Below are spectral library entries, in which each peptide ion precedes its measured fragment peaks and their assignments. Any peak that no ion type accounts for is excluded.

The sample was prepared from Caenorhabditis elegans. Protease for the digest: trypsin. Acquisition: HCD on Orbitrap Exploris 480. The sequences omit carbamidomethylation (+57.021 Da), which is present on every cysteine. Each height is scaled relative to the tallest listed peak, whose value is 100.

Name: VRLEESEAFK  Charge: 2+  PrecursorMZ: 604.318
(120.080, 78) = immonium F
(129.102, 60) = y_1-H2O
(130.085, 37) = y_1-NH3
(147.112, 96) = y_1
(239.149, 16) = b_2-NH3
(276.168, 11) = y_2-H2O
(294.180, 48) = y_2
(365.216, 23) = y_3
(422.207, 7) = b_7 2+
(457.732, 8) = b_8 2+
(581.291, 12) = y_5
(595.314, 8) = p-H2O 2+
(595.805, 12) = p-NH3 2+
(627.341, 18) = b_5
(714.370, 11) = b_6
(815.420, 19) = a_7
(839.379, 6) = y_7
(843.417, 75) = b_7
(886.459, 18) = a_8
(914.452, 100) = b_8
(1033.529, 38) = a_9
(1061.521, 71) = b_9
Est. probability: 99%

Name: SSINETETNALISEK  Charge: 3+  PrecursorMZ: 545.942
(129.102, 59) = y_1-H2O
(130.086, 25) = y_1-NH3
(147.076, 26) = a_2
(147.112, 52) = y_1
(157.133, 35) = int AL-CO
(173.128, 41) = int SI-CO
(175.071, 27) = b_2
(185.128, 26) = int AL
(201.123, 26) = int SI
(216.096, 24) = int TN
(244.092, 30) = int NE
(270.144, 30) = b_3-H2O
(276.155, 26) = y_2
(357.177, 17) = int INE
(363.185, 100) = y_3
(476.269, 94) = y_4
(589.355, 61) = y_5
(660.389, 45) = y_6
(665.819, 20) = y_12-H2O 2+
(774.439, 23) = y_7
(875.477, 37) = y_8
Est. probability: 99%

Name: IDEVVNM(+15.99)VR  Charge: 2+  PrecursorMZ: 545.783
(175.119, 32) = y_1
(201.122, 68) = a_2
(229.118, 99) = b_2
(358.160, 45) = b_3
(535.267, 53) = y_4
(570.333, 45) = y_5-CH4SO
(634.330, 100) = y_5
(733.397, 28) = y_6
(798.444, 43) = y_7-CH4SO
(862.444, 42) = y_7
(913.473, 39) = y_8-CH4SO
(977.463, 74) = y_8
Est. probability: 99%

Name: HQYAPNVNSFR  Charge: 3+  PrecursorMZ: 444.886
(120.080, 9) = immonium F
(136.075, 11) = immonium Y
(158.092, 7) = y_1-NH3
(175.118, 21) = y_1
(212.102, 23) = int PN
(249.097, 7) = b_2-NH3
(266.120, 31) = b_2
(305.159, 5) = y_2-NH3
(322.185, 9) = y_2
(363.161, 9) = int QYA
(409.217, 34) = y_3
(411.173, 15) = b_3-H2O
(417.211, 5) = y_7 2+
(429.186, 38) = b_3
(472.227, 5) = a_4
(500.222, 100) = b_4
(506.232, 16) = b_9 2+
(523.259, 77) = y_4
(622.327, 22) = y_5
(711.317, 36) = b_6
(736.374, 17) = y_6
(833.426, 5) = y_7
Est. probability: 99%